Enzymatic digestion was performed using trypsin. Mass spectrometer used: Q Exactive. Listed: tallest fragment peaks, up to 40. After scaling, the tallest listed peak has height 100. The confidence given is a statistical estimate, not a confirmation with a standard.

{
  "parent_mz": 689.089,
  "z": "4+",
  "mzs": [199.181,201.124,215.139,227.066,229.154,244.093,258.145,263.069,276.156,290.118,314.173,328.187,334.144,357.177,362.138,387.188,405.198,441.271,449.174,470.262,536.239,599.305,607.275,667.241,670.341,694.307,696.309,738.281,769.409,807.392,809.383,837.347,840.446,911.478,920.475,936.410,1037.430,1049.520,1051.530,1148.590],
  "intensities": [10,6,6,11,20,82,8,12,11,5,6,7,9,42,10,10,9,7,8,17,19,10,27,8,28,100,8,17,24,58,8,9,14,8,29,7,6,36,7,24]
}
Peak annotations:
* 276.156 = y2 +EK
* 405.198 = y3 +E
* 536.239 = y4 +M
* 607.275 = y5 +A
* 694.307 = y6 +S
* 807.392 = y7 +I
* 920.475 = y8 +L
* 1049.520 = y9 +E
* 1148.590 = y10 +V
* 244.093 = b2 +DQ
* 357.177 = b3 +I
* 470.262 = b4 +I
* 599.305 = b5 +E
* 670.341 = b6 +A
* 769.409 = b7 +V
* 258.145 = y2-18
* 387.188 = y3-18
* 227.066 = b2-17
* 201.124 = IS internal
* 290.118 = SAM internal
* 314.173 = IEA internal
* 328.187 = VVE internal
* 334.144 = M(ox)SV internal
* 441.271 = VVEL internal
Rank 1: DQIIEAVSAM(ox)SVMDVVELISAMEEK
Conf.: possible, 60%
Other possibilities: DQIIEAVSAMSVM(ox)DVVELISAMEEK - possible, 40%
Too few site-determining ions to place the modification firmly.
Neutral mass: 2752.327 Da